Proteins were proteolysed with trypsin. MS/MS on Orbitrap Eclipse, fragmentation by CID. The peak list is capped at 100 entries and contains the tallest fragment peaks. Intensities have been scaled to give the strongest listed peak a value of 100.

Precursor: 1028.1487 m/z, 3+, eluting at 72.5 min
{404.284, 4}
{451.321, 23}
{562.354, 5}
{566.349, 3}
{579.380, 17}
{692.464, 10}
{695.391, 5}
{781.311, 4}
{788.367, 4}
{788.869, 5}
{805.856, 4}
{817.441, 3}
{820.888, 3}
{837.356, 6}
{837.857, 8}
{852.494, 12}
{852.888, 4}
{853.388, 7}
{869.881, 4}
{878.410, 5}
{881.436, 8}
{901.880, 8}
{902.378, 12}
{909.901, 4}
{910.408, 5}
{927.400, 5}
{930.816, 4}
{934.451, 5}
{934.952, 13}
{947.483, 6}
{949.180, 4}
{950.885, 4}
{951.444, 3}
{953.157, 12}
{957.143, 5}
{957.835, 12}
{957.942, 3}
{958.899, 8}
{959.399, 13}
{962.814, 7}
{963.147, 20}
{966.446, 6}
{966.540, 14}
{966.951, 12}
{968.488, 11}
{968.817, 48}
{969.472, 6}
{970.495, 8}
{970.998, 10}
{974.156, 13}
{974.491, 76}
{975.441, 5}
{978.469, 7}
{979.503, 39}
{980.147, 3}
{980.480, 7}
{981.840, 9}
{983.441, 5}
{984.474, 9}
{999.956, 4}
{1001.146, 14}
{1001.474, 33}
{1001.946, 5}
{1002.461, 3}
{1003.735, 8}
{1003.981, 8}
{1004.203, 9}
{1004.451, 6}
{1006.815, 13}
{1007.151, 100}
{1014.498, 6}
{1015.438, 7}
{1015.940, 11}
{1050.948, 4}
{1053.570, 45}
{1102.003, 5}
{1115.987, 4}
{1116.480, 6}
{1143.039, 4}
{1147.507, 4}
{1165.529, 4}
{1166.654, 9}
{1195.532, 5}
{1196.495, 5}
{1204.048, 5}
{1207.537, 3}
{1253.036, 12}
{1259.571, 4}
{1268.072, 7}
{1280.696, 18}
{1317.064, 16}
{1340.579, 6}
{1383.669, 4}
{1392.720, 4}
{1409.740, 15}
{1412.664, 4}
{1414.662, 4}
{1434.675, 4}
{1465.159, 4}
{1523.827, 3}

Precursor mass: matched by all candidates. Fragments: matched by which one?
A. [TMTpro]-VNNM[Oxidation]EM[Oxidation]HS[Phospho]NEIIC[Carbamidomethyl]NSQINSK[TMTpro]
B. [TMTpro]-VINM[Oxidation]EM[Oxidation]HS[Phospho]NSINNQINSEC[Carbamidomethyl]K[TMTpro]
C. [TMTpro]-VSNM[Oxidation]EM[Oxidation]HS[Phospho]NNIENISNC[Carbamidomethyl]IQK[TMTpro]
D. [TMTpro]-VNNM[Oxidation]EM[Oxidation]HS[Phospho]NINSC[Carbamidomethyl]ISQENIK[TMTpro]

Candidate C. b and y ions matched: 3 for A, 2 for B, 17 for C and 3 for D.

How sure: confident
Peak annotations: 404.28 [b1]; 451.32 [y1]; 562.35 [y2-NH3]; 579.38 [y2]; 692.46 [y3]; 788.37 [b11-H3PO4^2]; 788.87 [b11-H3PO4^2 iso1]; 817.44 [b5-CH4SO]; 837.36 [b11^2]; 837.86 [b11^2 iso1]; 852.49 [y4]; 852.89 [b12-H3PO4^2]; 853.39 [b12-H3PO4^2 iso1]; 881.44 [b5]; 901.88 [b12^2]; 902.38 [b12^2 iso1]; 909.90 [b13-H3PO4^2]; 910.41 [b13-H3PO4^2 iso1]; 958.90 [b13^2]; 959.40 [b13^2 iso1]; 966.45 [b14-H3PO4^2]; 966.54 [y5]; 966.95 [b14-H3PO4^2 iso1]; 1006.82 [p-CH4SO^3]; 1015.44 [b14^2]; 1015.94 [b14^2 iso1]; 1053.57 [y6]; 1115.99 [b16^2]; 1116.48 [b16^2 iso1]; 1165.53 [b7]; 1166.65 [y7]; 1280.70 [y8]; 1392.72 [y9-NH3]; 1409.74 [y9]